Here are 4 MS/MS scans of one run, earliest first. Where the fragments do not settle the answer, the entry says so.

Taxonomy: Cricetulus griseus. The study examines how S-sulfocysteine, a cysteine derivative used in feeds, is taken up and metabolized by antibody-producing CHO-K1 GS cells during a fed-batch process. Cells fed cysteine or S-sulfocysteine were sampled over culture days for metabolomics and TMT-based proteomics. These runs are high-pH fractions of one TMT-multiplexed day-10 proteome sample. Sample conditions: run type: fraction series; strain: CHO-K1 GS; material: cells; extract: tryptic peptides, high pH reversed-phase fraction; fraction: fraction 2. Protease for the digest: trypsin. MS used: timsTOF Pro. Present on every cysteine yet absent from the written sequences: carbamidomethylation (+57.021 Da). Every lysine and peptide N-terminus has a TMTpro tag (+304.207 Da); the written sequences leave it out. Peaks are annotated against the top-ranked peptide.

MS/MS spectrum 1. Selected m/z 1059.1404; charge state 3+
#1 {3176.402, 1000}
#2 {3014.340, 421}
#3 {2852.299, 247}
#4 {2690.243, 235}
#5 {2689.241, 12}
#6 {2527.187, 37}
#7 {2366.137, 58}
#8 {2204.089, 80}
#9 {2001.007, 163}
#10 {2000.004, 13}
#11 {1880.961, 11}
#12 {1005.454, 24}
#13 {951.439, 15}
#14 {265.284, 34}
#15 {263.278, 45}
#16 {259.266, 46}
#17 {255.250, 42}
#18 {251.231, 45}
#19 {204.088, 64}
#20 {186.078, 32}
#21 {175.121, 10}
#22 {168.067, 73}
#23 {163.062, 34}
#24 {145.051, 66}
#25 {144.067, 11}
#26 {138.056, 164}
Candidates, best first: unassigned
Precursor neutral mass: 3174.399 Da

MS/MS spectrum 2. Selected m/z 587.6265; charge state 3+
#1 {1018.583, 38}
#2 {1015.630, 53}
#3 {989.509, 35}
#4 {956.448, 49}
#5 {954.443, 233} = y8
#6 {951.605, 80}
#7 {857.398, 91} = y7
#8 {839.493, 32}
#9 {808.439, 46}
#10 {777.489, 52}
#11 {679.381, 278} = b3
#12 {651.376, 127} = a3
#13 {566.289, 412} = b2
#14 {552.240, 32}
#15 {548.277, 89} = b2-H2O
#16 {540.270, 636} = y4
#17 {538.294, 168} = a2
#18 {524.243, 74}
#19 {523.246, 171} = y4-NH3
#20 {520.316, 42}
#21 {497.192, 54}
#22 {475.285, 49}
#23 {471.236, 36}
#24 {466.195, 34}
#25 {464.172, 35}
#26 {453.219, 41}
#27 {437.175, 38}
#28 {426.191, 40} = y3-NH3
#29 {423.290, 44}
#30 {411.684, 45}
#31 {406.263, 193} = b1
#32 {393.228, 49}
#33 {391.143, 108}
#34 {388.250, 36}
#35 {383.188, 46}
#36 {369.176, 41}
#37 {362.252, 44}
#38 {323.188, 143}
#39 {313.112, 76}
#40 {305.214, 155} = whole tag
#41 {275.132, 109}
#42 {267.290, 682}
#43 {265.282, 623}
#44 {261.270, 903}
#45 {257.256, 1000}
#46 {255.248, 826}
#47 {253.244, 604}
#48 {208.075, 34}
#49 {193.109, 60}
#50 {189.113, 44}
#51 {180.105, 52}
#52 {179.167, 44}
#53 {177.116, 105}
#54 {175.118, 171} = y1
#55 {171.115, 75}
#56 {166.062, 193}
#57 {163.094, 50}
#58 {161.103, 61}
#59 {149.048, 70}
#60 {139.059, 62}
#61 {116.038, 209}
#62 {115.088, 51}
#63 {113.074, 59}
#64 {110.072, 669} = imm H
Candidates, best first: {"TCLQPTTDPHMR": "high, 90%"}
Explained intensity: 32%
Precursor neutral mass: 1759.858 Da

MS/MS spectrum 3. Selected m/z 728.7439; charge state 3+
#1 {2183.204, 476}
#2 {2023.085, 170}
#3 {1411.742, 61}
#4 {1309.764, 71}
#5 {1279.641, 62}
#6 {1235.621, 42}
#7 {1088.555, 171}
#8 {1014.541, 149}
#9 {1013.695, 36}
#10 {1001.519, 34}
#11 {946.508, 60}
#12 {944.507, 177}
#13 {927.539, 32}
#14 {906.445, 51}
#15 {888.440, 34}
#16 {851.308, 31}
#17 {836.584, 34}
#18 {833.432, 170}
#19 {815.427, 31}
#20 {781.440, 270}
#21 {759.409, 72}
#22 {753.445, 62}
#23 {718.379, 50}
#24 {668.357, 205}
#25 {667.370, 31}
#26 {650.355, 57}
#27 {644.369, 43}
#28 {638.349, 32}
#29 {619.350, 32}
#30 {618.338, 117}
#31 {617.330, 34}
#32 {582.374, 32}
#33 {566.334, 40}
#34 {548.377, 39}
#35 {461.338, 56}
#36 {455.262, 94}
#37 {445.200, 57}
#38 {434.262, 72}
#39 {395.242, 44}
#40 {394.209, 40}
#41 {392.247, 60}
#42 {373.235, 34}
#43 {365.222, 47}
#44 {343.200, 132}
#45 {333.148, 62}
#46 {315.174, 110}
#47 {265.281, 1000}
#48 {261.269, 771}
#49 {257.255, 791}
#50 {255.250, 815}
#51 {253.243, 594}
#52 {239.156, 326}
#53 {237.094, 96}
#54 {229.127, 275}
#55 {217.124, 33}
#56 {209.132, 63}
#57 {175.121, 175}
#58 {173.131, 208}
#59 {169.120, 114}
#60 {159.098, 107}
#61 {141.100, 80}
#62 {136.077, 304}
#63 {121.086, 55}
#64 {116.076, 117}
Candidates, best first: unknown
Precursor neutral mass: 2183.210 Da
A peptide near this m/z would explain some peaks: SPESQLFSIEDIQEVR, 3+, precursor 727.72. Ions: y1 175.12, b3 618.34, y5 644.37, b5 833.43, y7 888.44, y9 1088.56, y10 1235.62

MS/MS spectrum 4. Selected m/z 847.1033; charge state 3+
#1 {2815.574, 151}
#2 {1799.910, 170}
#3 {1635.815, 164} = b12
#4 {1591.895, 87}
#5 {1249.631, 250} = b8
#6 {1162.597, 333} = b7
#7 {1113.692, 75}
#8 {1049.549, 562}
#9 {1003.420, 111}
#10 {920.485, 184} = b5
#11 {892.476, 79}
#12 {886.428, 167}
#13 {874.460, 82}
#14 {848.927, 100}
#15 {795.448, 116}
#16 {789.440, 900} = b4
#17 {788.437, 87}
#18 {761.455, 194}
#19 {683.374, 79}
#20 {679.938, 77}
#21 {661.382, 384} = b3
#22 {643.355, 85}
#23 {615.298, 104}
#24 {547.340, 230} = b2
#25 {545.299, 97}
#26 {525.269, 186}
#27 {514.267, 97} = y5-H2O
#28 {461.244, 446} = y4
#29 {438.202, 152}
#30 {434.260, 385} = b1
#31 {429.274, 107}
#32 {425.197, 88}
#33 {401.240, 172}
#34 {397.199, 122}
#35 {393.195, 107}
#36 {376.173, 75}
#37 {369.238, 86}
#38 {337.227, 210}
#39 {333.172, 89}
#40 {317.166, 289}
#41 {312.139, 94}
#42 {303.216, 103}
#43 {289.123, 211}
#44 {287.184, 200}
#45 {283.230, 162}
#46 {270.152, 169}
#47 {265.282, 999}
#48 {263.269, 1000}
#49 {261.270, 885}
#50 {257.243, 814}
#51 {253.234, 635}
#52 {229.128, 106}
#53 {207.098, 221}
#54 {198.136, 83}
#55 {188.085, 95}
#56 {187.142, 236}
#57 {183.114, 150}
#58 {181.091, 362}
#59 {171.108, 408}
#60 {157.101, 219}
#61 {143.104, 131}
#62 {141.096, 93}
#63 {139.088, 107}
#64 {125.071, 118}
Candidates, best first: {"EINQMEISGDITLTSAAPTMI": "high, 90%"}
Explained intensity: 22%
Precursor neutral mass: 2538.288 Da